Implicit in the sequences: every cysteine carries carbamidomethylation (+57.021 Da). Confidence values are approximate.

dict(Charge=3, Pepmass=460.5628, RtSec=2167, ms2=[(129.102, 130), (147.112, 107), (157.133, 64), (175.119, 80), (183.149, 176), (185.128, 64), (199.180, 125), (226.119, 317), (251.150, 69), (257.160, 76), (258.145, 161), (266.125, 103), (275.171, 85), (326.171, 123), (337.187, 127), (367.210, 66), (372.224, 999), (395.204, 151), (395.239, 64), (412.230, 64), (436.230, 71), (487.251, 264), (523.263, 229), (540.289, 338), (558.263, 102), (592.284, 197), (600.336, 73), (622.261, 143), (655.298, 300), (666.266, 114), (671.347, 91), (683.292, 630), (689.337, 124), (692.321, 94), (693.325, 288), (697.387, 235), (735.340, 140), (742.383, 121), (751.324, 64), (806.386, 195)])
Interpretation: SGLHQCPIDPQK (almost certain)
Formula: C58H94N18O19S; Theoretical neutral mass: 1378.6663 Da; Precursor mass error: +0.2 ppm; Backbone bonds with an ion: 9 of 11; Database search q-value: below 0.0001; Source protein: DUF4795 domain-containing protein (g.27942, A0A1B6GVF0); Measured neutral mass: 1378.667 Da
Fragment assignments: y1+ 147.11 | y2+ 275.17 | y3+ 372.22 | y4+ 487.25 | y5+ 600.34 | y6+ 697.39 | b3+ 258.15 | b4+ 395.20 | b5+ 523.26 | b6+ 683.29 | y1-H2O+ 129.10 | y2-H2O+ 257.16 | b6-NH3+ 666.27 | a4+ 367.21 | a6+ 655.30 | int(PQ) 226.12 | int(LH) 251.15 | int(HQ) 266.13 | int(PID) 326.17 | int(GLHQ) 436.23

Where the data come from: Sample conditions: organism: Cuerna striata; material: spermatostyles (pooled from several males); extract: SDS-PAGE gel slice, in-gel tryptic digest; fraction: gel slice 2. The protein sample was treated with trypsin for digestion. Instrument | Orbitrap Fusion Lumos.